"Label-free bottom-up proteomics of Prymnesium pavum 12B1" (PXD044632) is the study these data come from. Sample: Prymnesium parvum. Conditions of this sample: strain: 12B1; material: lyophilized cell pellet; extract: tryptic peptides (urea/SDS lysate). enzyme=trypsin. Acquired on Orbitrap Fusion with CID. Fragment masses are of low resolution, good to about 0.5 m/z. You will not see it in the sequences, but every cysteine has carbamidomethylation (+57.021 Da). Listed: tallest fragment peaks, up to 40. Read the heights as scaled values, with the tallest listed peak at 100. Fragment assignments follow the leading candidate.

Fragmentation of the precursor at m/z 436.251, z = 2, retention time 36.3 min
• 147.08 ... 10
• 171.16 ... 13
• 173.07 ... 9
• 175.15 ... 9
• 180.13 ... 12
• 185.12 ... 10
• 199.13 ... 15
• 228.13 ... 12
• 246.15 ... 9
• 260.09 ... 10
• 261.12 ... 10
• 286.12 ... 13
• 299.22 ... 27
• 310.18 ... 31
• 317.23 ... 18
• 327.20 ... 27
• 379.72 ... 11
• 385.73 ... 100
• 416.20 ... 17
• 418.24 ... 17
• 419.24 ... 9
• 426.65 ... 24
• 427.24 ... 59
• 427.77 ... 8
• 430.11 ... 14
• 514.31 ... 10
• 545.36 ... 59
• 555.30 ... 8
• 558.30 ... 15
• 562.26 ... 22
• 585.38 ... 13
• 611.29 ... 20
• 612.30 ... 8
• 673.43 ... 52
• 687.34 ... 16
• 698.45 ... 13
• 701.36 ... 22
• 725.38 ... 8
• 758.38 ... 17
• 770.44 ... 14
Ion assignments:
mz,ion
175.15,y1
246.15,y2
317.23,y3
416.20,y4
545.36,y5
701.36,y7
758.38,y8
379.72,y8++
171.16,b2
228.13,b3
327.20,b4
555.30,b6
299.22,y3-H2O or a4
427.24,p-H2O++
Candidate sequences:
* LGGVEVAAR [almost certain]
Chemical formula: C37H66N12O12 | Intensity explained: 39% | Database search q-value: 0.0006 | Protein: Uncharacterized protein (AB1Y20_011896, A0AB34IK74) | Residues: 139-147 | Organism: Prymnesium parvum | Observed mass: 870.487 Da | Stretches of unproven order: none